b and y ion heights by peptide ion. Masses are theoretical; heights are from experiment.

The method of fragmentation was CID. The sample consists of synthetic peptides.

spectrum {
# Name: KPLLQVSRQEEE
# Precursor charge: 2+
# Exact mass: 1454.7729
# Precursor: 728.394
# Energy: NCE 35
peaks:
226.155 (34) <b2>, 277.103 (11) <y2>,
339.239 (67) <b3>, 383.745 (11) <b7^2>,
438.707 (34) <y7^2>, 452.323 (124) <b4>,
461.795 (34) <b8^2>, 502.736 (34) <y8^2>,
525.825 (146) <b9^2>, 534.204 (34) <y4>,
580.382 (112) <b5>, 590.346 (405) <b10^2>,
654.867 (1000) <b11^2>, 664.346 (506) <y11^2>,
679.450 (214) <b6>, 690.305 (90) <y5>,
766.482 (22) <b7>, 777.337 (236) <y6>,
876.406 (281) <y7>, 922.583 (135) <b8>,
1004.464 (259) <y8>, 1050.642 (34) <b9>,
1117.548 (292) <y9>, 1179.684 (45) <b10>,
1230.632 (191) <y10>, 1308.727 (22) <b11>,
1327.685 (214) <y11>
}

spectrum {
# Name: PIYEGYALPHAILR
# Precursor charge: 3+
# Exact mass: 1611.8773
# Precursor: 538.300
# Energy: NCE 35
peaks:
175.119 (21) <y1>, 211.144 (126) <b2>,
288.203 (21) <y2>, 305.195 (74) <y5^2>,
353.722 (179) <y6^2>, 374.207 (42) <b3>,
401.287 (42) <y3>, 410.264 (32) <y7^2>,
445.782 (42) <y8^2>, 472.324 (116) <y4>,
503.250 (63) <b4>, 527.314 (32) <y9^2>,
555.825 (179) <y10^2>, 560.271 (11) <b5>,
571.287 (42) <b10^2>, 606.806 (21) <b11^2>,
609.383 (53) <y5>, 620.346 (95) <y11^2>,
663.348 (11) <b12^2>, 701.878 (1000) <y12^2>,
706.436 (516) <y6>, 723.335 (32) <b6>,
758.420 (158) <y13^2>, 794.372 (116) <b7>,
819.520 (84) <y7>, 890.557 (84) <y8>,
907.456 (53) <b8>, 1110.642 (21) <y10>
}

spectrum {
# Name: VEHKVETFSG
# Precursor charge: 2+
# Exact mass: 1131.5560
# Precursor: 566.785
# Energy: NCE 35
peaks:
163.071 (10) <y2>, 229.118 (60) <b2>,
310.140 (40) <y3>, 366.177 (90) <b3>,
384.200 (20) <y7^2>, 411.187 (40) <y4>,
412.219 (30) <b7^2>, 452.730 (1000) <y8^2>,
485.753 (490) <b8^2>, 494.272 (100) <b4>,
517.251 (160) <y9^2>, 529.269 (450) <b9^2>,
540.230 (100) <y5>, 593.341 (60) <b5>,
639.298 (30) <y6>, 722.383 (140) <b6>,
767.393 (160) <y7>, 823.431 (80) <b7>,
904.452 (210) <y8>, 970.499 (110) <b8>
}

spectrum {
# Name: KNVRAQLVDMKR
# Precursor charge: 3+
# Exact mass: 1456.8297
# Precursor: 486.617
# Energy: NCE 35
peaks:
175.119 (80) <y1>, 217.631 (20) <y3^2>,
249.661 (20) <b4^2>, 275.144 (20) <y4^2>,
303.214 (10) <y2>, 324.679 (20) <y5^2>,
342.214 (20) <b3>, 349.209 (10) <b6^2>,
381.221 (10) <y6^2>, 405.751 (30) <b7^2>,
434.254 (120) <y3>, 445.250 (10) <y7^2>,
455.285 (50) <b8^2>, 480.768 (110) <y8^2>,
512.799 (90) <b9^2>, 549.281 (110) <y4>,
558.819 (20) <y9^2>, 569.352 (20) <b5>,
578.319 (10) <b10^2>, 608.353 (100) <y10^2>,
642.366 (90) <b11^2>, 648.350 (70) <y5>,
665.375 (1000) <y11^2>, 697.410 (20) <b6>,
761.434 (20) <y6>, 1155.630 (20) <b10>
}

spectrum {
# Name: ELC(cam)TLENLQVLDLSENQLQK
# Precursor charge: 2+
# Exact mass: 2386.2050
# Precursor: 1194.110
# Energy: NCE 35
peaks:
388.255 (40) <y3>, 403.165 (10) <b3>,
504.212 (20) <b4>, 516.314 (60) <y4>,
617.296 (40) <b5>, 630.357 (180) <y5>,
707.880 (10) <y12^2>, 746.339 (50) <b6>,
759.400 (230) <y6>, 846.432 (990) <y7>,
860.382 (50) <b7>, 942.507 (50) <y16^2>,
959.516 (660) <y8>, 973.466 (210) <b8>,
993.031 (30) <y17^2>, 1073.046 (130) <y18^2>,
1074.543 (1000) <y9>, 1101.525 (150) <b9>,
1129.589 (20) <y19^2>, 1187.627 (100) <y10>,
1200.593 (50) <b10>, 1286.695 (580) <y11>,
1313.677 (230) <b11>, 1414.754 (500) <y12>,
1428.704 (120) <b12>, 1527.838 (130) <y13>,
1541.788 (280) <b13>, 1628.820 (80) <b14>,
1641.881 (230) <y14>, 1757.863 (30) <b15>,
1770.923 (160) <y15>, 1871.906 (30) <b16>,
1884.007 (40) <y16>, 1985.055 (30) <y17>
}

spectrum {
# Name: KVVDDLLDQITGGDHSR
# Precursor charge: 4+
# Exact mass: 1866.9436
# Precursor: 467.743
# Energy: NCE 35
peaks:
243.781 (40) <y7^3>, 314.644 (80) <y6^2>,
324.162 (50) <y9^3>, 327.239 (30) <b3>,
335.692 (90) <b6^2>, 362.504 (360) <y10^3>,
365.167 (580) <y7^2>, 392.234 (340) <b7^2>,
400.199 (370) <y11^3>, 421.709 (270) <y8^2>,
437.893 (20) <y12^3>, 442.266 (10) <b4>,
449.748 (250) <b8^2>, 485.739 (300) <y9^2>,
513.777 (70) <b9^2>, 514.237 (80) <y4>,
543.252 (1000) <y10^2>, 547.601 (30) <y15^3>,
557.293 (180) <b5>, 570.319 (200) <b10^2>,
571.258 (50) <y5>, 580.623 (10) <y16^3>,
599.794 (490) <y11^2>, 620.843 (40) <b11^2>,
670.377 (630) <b6>, 783.461 (120) <b7>,
898.488 (20) <b8>, 1026.547 (30) <b9>
}

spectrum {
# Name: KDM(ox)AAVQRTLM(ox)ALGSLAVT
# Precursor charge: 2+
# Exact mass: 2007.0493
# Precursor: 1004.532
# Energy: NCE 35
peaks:
632.307 (20) <b6>, 660.393 (10) <y7>,
731.430 (70) <y8>, 760.366 (40) <b7>,
773.935 (10) <y15^2>, 803.408 (60) <b15^2>,
859.950 (170) <b16^2>, 878.465 (20) <y9>,
895.469 (490) <b17^2>, 916.467 (20) <b8>,
940.484 (70) <y18^2>, 945.003 (1000) <b18^2>,
1130.599 (30) <b10>, 1248.698 (10) <y12>,
1277.634 (40) <b11>, 1348.671 (30) <b12>,
1376.757 (20) <y13>, 1461.755 (60) <b13>,
1475.825 (10) <y14>
}

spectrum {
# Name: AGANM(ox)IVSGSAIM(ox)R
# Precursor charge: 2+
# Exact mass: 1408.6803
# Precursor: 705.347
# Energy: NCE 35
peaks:
314.146 (10) <b4>, 322.154 (70) <y2>,
435.238 (100) <y3>, 461.181 (60) <b5>,
506.276 (150) <y4>, 548.778 (10) <y10^2>,
574.265 (140) <b6>, 593.308 (120) <y5>,
605.800 (90) <y11^2>, 641.318 (70) <y12^2>,
650.329 (420) <y6>, 669.829 (20) <y13^2>,
673.334 (930) <b7>, 737.361 (1000) <y7>,
760.366 (90) <b8>, 817.387 (40) <b9>,
836.429 (720) <y8>, 904.419 (50) <b10>,
949.514 (280) <y9>, 975.456 (50) <b11>,
1088.541 (80) <b12>, 1096.549 (70) <y10>,
1235.576 (40) <b13>
}

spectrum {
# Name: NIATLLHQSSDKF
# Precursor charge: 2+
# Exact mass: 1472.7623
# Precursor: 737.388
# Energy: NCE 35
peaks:
228.134 (160) <b2>, 294.181 (160) <y2>,
299.171 (140) <b3>, 382.227 (150) <b7^2>,
400.219 (110) <b4>, 409.208 (50) <y3>,
424.698 (50) <y7^2>, 481.241 (10) <y8^2>,
496.240 (240) <y4>, 513.303 (80) <b5>,
533.288 (20) <b10^2>, 537.783 (40) <y9^2>,
583.272 (300) <y5>, 588.306 (170) <y10^2>,
590.801 (140) <b11^2>, 623.825 (910) <y11^2>,
626.387 (160) <b6>, 654.849 (200) <b12^2>,
680.367 (120) <y12^2>, 711.331 (380) <y6>,
763.446 (320) <b7>, 848.390 (1000) <y7>,
891.505 (340) <b8>, 961.474 (690) <y8>,
978.537 (270) <b9>, 1065.569 (140) <b10>,
1074.558 (330) <y9>, 1175.605 (490) <y10>,
1180.596 (690) <b11>, 1246.643 (680) <y11>,
1308.691 (20) <b12>
}

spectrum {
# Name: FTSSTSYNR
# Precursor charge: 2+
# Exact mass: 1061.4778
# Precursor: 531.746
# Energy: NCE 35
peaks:
175.119 (20) <y1>, 249.123 (260) <b2>,
289.162 (40) <y2>, 336.155 (10) <b3>,
407.688 (30) <y7^2>, 423.187 (30) <b4>,
452.225 (100) <y3>, 458.212 (30) <y8^2>,
539.257 (230) <y4>, 611.267 (20) <b6>,
640.305 (200) <y5>, 727.337 (170) <y6>,
814.369 (1000) <y7>, 915.417 (50) <y8>
}

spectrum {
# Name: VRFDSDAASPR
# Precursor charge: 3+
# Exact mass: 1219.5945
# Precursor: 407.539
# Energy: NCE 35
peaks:
180.106 (30) <y3^2>, 215.624 (50) <y4^2>,
251.143 (110) <y5^2>, 256.177 (20) <b2>,
272.172 (110) <y2>, 303.156 (20) <b5^2>,
308.656 (40) <y6^2>, 352.172 (40) <y7^2>,
359.204 (770) <y3>, 360.669 (290) <b6^2>,
396.188 (1000) <b7^2>, 430.241 (540) <y4>,
431.706 (580) <b8^2>, 475.222 (70) <b9^2>,
483.220 (50) <y9^2>, 501.278 (90) <y5>,
518.272 (60) <b4>, 605.304 (50) <b5>,
720.331 (160) <b6>, 791.368 (80) <b7>
}

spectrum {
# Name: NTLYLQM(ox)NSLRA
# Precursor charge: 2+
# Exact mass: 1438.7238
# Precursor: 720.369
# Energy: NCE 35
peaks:
216.098 (30) <b2>, 246.156 (80) <y2>,
329.182 (90) <b3>, 359.240 (40) <y3>,
446.272 (70) <y4>, 474.750 (30) <y8^2>,
492.245 (110) <b4>, 556.282 (50) <y9^2>,
560.315 (130) <y5>, 605.329 (100) <b5>,
612.824 (260) <y10^2>, 663.348 (100) <y11^2>,
675.845 (1000) <b11^2>, 707.350 (100) <y6>,
733.388 (30) <b6>, 835.409 (290) <y7>,
880.423 (60) <b7>, 948.493 (320) <y8>,
994.466 (50) <b8>, 1081.498 (40) <b9>,
1111.556 (330) <y9>, 1194.582 (100) <b10>,
1224.641 (50) <y10>
}

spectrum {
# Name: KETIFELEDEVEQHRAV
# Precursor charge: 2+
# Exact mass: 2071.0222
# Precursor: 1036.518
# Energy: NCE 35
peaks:
345.224 (112) <y3>, 359.193 (20) <b3>,
472.277 (71) <b4>, 482.283 (245) <y4>,
484.251 (10) <y8^2>, 541.765 (20) <y9^2>,
610.342 (408) <y5>, 617.796 (20) <b10^2>,
619.345 (61) <b5>, 662.828 (41) <y11^2>,
667.330 (31) <b11^2>, 727.350 (31) <y12^2>,
731.851 (61) <b12^2>, 739.385 (490) <y6>,
748.388 (153) <b6>, 795.880 (31) <b13^2>,
800.884 (92) <y13^2>, 838.453 (337) <y7>,
857.426 (61) <y14^2>, 861.472 (204) <b7>,
864.410 (31) <b14^2>, 907.950 (347) <y15^2>,
942.460 (837) <b15^2>, 967.496 (1000) <y8>,
972.471 (602) <y16^2>, 977.979 (857) <b16^2>,
990.514 (316) <b8>, 1082.522 (582) <y9>,
1105.541 (673) <b9>, 1211.565 (653) <y10>,
1234.584 (173) <b10>, 1324.649 (653) <y11>,
1333.652 (296) <b11>, 1453.692 (398) <y12>,
1462.695 (275) <b12>, 1590.753 (204) <b13>,
1600.760 (510) <y13>, 1713.844 (71) <y14>,
1727.812 (153) <b14>, 1814.892 (41) <y15>
}